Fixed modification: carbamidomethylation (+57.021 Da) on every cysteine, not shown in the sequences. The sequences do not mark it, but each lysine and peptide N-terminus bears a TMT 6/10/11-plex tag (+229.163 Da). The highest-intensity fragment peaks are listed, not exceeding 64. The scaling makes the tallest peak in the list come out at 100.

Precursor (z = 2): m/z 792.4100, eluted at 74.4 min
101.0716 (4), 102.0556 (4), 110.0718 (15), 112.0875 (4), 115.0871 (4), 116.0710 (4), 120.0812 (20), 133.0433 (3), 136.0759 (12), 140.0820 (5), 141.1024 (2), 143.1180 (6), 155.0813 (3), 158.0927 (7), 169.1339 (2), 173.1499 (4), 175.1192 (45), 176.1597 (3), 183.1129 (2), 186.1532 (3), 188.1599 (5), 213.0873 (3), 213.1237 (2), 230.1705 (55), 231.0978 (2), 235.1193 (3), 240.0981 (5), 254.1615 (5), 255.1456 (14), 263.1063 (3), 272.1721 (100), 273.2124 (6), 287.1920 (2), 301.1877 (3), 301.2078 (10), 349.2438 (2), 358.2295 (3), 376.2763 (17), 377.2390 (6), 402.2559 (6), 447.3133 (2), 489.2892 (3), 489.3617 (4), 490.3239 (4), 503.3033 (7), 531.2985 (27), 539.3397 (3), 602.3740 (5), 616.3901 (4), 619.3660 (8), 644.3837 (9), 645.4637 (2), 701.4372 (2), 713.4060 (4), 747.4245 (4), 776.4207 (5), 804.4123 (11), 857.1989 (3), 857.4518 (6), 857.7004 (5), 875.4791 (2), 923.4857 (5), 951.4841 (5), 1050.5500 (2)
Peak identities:
272.1721,y2
230.1705,cleaved tag
175.1192,y1
531.2985,b3
120.0812,immonium F
255.1456,y2-NH3
804.4123,b5
301.2078,b1
644.3837,b4
158.0927,y1-NH3
503.3033,a3
402.2559,b2
273.2124,a1
923.4857,a6
951.4841,b6
776.4207,a5
254.1615,y2-H2O
112.0875,immonium R-NH3
616.3901,a4
102.0556,immonium E
213.0873,int(DP)
133.0433,immonium C(cam)
1050.5500,b7
231.0978,int(TE)
Assignment: ATEICFVFDPR
Probability correct: 99%
Other candidates: nothing close
Modifications: only the fixed ones
Elemental formula: C69[13C]4H111N16[15N]O20S
Explained intensity: 67%
Bond coverage: 9 of 10
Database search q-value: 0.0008
Neutral mass: 1582.805 Da

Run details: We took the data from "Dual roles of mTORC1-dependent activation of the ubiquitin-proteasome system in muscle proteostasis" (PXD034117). Organism of origin: Mus musculus. Experimental condition: material: skeletal muscle. For digestion, trypsin was used. Source instrument: Q Exactive HF.